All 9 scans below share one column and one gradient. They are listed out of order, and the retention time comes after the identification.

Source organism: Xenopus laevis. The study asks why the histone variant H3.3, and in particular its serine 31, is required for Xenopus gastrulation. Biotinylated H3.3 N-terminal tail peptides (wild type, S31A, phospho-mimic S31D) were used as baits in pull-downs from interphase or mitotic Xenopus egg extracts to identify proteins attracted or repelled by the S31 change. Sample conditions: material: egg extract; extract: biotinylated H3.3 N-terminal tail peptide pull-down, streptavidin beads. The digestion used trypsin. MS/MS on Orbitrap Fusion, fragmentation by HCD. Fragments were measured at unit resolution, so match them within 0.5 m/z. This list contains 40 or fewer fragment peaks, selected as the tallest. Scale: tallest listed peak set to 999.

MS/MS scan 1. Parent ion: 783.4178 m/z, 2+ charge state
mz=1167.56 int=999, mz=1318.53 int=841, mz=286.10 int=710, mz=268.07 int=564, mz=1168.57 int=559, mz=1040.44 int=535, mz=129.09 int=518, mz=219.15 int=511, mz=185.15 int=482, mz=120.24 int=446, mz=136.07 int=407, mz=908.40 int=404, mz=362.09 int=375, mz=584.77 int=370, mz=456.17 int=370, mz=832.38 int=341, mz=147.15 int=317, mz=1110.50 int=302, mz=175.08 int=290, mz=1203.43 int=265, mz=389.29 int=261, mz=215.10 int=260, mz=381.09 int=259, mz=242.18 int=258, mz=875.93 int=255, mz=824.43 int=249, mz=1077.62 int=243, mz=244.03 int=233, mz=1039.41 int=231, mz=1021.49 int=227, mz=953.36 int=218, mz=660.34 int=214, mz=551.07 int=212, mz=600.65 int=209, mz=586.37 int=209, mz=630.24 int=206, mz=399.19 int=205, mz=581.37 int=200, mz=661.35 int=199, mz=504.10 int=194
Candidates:
  (+42.01)-AATIGMFSDLKEIK | secure, 99%
Annotation:
| m/z | ion |
|---|---|
| 120.24 | imm. F |
| 129.09 | y1-H2O |
| 147.15 | y1 |
| 185.15 | b2 |
| 242.18 | y2-H2O |
| 268.07 | b3-H2O |
| 286.10 | b3 |
| 381.09 | b4-H2O |
| 389.29 | y3 |
| 399.19 | b4 |
| 456.17 | b5 |
| 584.77 | y10++ |
| 630.24 | y5 |
| 832.38 | y7 |
| 1021.49 | a10 |
| 1110.50 | y9 |
| 1167.56 | y10 |
| 1168.57 | y10 M+1 |
RT (min): 85.6

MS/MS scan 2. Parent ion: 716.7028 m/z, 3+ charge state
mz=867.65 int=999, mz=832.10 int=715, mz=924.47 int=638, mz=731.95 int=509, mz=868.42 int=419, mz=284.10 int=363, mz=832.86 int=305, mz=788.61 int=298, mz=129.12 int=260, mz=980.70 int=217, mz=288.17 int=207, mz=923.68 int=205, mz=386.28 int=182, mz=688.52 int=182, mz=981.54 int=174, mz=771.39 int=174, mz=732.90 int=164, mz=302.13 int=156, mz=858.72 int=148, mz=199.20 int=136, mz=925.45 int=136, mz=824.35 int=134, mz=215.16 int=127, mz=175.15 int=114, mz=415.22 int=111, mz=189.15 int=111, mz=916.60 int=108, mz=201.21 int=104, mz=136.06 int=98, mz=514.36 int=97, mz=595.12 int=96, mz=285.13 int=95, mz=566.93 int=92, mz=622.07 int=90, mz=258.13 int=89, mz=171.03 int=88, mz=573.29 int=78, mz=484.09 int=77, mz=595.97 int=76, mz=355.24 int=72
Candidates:
  STLLASLSTMEQDTRPELR | secure, 99%
Annotation:
| m/z | ion |
|---|---|
| 171.03 | b2-H2O |
| 175.15 | y1 |
| 189.15 | b2 |
| 284.10 | b3-H2O |
| 288.17 | y2 |
| 302.13 | b3 |
| 386.28 | y6++ |
| 415.22 | b4 |
| 514.36 | y4 |
| 573.29 | b6 |
| 688.52 | y11++ |
| 731.95 | y12++ |
| 771.39 | y6 |
| 788.61 | y13++ |
| 832.10 | y14++ |
| 867.65 | y15++ |
| 980.70 | y17++ |
RT (min): 70.2

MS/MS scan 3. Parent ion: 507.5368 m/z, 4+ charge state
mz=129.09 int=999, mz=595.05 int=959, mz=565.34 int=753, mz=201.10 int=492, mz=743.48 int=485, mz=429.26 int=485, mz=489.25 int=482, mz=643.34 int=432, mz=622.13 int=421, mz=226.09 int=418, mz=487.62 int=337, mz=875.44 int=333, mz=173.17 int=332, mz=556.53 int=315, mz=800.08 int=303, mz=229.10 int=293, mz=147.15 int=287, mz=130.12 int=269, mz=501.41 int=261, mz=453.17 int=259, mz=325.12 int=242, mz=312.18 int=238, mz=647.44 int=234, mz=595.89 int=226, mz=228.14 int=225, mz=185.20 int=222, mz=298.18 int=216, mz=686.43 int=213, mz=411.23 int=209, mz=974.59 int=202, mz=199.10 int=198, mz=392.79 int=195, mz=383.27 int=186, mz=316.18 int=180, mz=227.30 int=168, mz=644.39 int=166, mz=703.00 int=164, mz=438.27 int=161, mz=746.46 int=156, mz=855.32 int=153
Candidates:
  VESIINEIQNRIQTNKK | secure, 99%
Annotation:
| m/z | ion |
|---|---|
| 129.09 | y1-H2O |
| 147.15 | y1 |
| 201.10 | a2 |
| 229.10 | b2 |
| 298.18 | b3-H2O |
| 316.18 | b3 |
| 411.23 | b4-H2O |
| 429.26 | b4 |
| 501.41 | y8++ |
| 565.34 | y9++ |
| 622.13 | y10++ |
| 643.34 | y16+++ |
| 686.43 | y11++ |
| 743.48 | y12++ |
| 800.08 | y13++ |
RT (min): 47.8

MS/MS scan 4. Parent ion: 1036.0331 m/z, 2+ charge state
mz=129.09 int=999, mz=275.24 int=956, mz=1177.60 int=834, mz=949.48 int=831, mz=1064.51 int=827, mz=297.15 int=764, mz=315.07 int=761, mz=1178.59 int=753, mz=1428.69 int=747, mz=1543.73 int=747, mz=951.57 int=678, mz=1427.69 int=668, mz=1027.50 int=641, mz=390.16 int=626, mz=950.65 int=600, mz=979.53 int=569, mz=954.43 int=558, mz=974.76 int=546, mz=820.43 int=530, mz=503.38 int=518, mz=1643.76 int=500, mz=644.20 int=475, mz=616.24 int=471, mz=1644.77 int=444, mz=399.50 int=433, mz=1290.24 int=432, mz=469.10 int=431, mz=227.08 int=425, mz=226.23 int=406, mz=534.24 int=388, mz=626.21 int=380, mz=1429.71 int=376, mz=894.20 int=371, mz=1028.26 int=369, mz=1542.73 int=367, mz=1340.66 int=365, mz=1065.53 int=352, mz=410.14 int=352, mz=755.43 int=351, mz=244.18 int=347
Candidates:
  LGGSLTDSYLDEGFLLDKK | secure, 99%
Annotation:
| m/z | ion |
|---|---|
| 129.09 | y1-H2O |
| 275.24 | y2 |
| 297.15 | b4-H2O |
| 315.07 | b4 |
| 390.16 | y3 |
| 410.14 | b5-H2O |
| 503.38 | y4 |
| 616.24 | y5 or a7 |
| 626.21 | b7-H2O |
| 644.20 | b7 |
| 820.43 | y7 |
| 949.48 | y8 |
| 950.65 | y8 M+1 |
| 979.53 | y18++ |
| 1064.51 | y9 |
| 1065.53 | y9 M+1 |
| 1177.60 | y10 |
| 1178.59 | y10 M+1 |
| 1340.66 | y11 |
| 1427.69 | y12 |
| 1428.69 | y12 M+1 |
| 1542.73 | y13 |
| 1643.76 | y14 |
| 1644.77 | y14 M+1 |
RT (min): 76.4

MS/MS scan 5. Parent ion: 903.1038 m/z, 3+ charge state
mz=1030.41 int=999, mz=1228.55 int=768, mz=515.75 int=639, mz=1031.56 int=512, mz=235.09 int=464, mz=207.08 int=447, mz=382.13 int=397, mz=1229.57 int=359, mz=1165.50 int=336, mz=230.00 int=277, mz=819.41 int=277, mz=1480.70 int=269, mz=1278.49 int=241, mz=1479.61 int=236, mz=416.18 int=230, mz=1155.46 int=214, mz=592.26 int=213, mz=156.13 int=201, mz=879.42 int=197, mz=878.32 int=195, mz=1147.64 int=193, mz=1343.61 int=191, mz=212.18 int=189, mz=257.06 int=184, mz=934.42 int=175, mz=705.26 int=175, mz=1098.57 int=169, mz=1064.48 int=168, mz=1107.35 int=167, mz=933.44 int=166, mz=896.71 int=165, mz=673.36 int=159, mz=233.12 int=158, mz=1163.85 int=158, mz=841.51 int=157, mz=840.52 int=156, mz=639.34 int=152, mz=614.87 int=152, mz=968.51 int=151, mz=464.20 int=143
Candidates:
  SFFLQEYLHQADPTPNNIQMASR | secure, 99%
Annotation:
| m/z | ion |
|---|---|
| 207.08 | a2 |
| 235.09 | b2 |
| 382.13 | b3 |
| 464.20 | y4 |
| 515.75 | y9++ |
| 592.26 | y5 |
| 614.87 | y11++ |
| 705.26 | y6 |
| 819.41 | y7 |
| 840.52 | y15++ |
| 879.42 | b15-NH3++ or b15-H2O++ |
| 933.44 | y8 |
| 1030.41 | y9 |
| 1031.56 | y9 M+1 |
| 1107.35 | y19++ |
| 1163.85 | y20++ |
| 1165.50 | b9 |
| 1228.55 | y11 |
| 1229.57 | y11 M+1 |
| 1343.61 | y12 |
| 1479.61 | b12 |
| 1480.70 | b12 M+1 |
RT (min): 78.4

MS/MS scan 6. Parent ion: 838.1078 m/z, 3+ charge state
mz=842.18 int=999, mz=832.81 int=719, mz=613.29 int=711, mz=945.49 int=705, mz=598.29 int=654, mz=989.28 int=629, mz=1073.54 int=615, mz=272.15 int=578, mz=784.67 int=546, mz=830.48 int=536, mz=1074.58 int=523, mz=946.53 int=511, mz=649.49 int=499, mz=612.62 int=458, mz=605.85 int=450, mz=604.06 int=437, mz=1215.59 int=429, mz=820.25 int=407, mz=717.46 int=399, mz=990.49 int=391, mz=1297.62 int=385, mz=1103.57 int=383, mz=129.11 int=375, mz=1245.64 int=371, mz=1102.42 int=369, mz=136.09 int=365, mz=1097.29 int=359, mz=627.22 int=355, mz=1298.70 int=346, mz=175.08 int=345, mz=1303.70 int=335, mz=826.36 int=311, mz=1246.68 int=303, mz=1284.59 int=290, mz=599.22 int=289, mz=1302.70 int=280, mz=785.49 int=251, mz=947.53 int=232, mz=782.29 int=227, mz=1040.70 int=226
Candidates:
  YRPQTLDDLISHQDILSTIQR | secure, 99%
Annotation:
| m/z | ion |
|---|---|
| 136.09 | imm. Y |
| 175.08 | y1 |
| 605.85 | y10++ |
| 649.49 | y11++ |
| 717.46 | y6 |
| 784.67 | b13++ |
| 820.25 | y14++ |
| 830.48 | y7 |
| 842.18 | b14++ |
| 945.49 | y8 |
| 946.53 | y8 M+1 |
| 1040.70 | b18-NH3++ |
| 1073.54 | y9 |
| 1074.58 | y9 M+1 |
| 1097.29 | y19++ |
| 1102.42 | b9 |
| 1215.59 | b10 |
| 1284.59 | b11-H2O |
| 1297.62 | y11 |
| 1298.70 | y11 M+1 |
| 1302.70 | b11 |
RT (min): 74.3

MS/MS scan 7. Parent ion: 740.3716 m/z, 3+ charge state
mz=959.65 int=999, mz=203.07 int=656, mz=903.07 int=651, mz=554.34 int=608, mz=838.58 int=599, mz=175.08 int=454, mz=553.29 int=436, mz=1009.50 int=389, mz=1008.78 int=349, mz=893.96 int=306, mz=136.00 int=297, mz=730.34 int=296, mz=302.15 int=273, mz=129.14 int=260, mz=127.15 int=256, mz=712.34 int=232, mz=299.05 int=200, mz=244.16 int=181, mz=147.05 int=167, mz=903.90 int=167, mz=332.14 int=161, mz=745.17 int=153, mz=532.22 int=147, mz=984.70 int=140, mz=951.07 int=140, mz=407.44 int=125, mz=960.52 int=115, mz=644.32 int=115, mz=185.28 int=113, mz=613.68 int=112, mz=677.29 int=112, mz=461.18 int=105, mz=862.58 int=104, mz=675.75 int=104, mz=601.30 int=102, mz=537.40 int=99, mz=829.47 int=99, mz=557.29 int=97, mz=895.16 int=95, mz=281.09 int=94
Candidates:
  AMVLESEGTRESAINVAEGQK | secure, 99%
Annotation:
| m/z | ion |
|---|---|
| 129.14 | y1-H2O or y2-H2O++ |
| 147.05 | y1 |
| 175.08 | a2 |
| 203.07 | b2 |
| 302.15 | b3 |
| 332.14 | y3 |
| 461.18 | y4 |
| 532.22 | y5 |
| 730.34 | y14++ |
| 829.47 | y16-H2O++ |
| 838.58 | y16++ |
| 893.96 | y17-H2O++ |
| 903.07 | y17++ |
| 959.65 | y18++ |
| 1009.50 | y19++ |
RT (min): 38.6

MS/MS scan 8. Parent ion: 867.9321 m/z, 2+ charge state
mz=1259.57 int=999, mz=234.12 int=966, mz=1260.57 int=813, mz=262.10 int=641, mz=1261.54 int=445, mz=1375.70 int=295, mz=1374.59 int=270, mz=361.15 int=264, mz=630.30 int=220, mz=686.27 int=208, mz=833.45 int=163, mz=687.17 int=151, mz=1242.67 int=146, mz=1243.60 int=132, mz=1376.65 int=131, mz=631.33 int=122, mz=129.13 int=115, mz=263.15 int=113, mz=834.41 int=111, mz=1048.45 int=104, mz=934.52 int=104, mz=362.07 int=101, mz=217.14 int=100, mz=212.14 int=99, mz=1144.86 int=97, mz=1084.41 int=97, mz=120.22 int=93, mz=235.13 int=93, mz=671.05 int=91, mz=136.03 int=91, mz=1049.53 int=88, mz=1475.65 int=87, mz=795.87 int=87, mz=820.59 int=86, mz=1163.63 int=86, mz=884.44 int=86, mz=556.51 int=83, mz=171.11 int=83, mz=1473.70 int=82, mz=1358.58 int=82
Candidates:
  NFVDPNNTFGNRNLL | secure, 99%
Annotation:
| m/z | ion |
|---|---|
| 120.22 | imm. F |
| 234.12 | a2 |
| 262.10 | b2 |
| 361.15 | b3 |
| 630.30 | y11++ |
| 686.27 | y6 |
| 833.45 | y7 |
| 834.41 | y7 M+1 |
| 934.52 | y8 |
| 1048.45 | y9 |
| 1049.53 | y9 M+1 |
| 1259.57 | y11 |
| 1260.57 | y11 M+1 |
| 1358.58 | b12-H2O |
| 1374.59 | y12 |
| 1473.70 | y13 |
RT (min): 70.8

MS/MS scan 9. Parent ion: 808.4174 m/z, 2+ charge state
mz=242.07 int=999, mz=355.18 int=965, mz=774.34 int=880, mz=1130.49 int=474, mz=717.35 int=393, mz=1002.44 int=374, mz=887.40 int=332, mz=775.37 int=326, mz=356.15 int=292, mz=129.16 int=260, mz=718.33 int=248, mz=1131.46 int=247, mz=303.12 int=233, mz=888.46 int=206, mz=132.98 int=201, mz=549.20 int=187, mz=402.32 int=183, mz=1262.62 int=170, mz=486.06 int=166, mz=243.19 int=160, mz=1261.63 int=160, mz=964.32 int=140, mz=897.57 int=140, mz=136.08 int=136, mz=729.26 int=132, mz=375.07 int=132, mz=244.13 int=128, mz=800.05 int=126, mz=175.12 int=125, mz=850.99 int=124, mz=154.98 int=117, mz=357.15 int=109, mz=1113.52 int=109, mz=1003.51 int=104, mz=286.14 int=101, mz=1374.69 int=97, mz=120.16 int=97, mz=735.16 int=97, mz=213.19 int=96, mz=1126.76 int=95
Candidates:
  (+42.01)-AQLMQDLGPAFVQR | secure, 99%
Annotation:
| m/z | ion |
|---|---|
| 120.16 | imm. F |
| 175.12 | y1 |
| 242.07 | b2 |
| 286.14 | y2-NH3 |
| 303.12 | y2 |
| 355.18 | b3 |
| 356.15 | b3 M+1 |
| 402.32 | y3 |
| 486.06 | b4 |
| 549.20 | y4 |
| 717.35 | y6 |
| 729.26 | b6 |
| 774.34 | y7 |
| 775.37 | y7 M+1 |
| 887.40 | y8 |
| 888.46 | y8 M+1 |
| 1002.44 | y9 |
| 1003.51 | y9 M+1 |
| 1113.52 | y10-NH3 |
| 1130.49 | y10 |
| 1131.46 | y10 M+1 |
| 1261.63 | y11 |
| 1374.69 | y12 |
RT (min): 111.0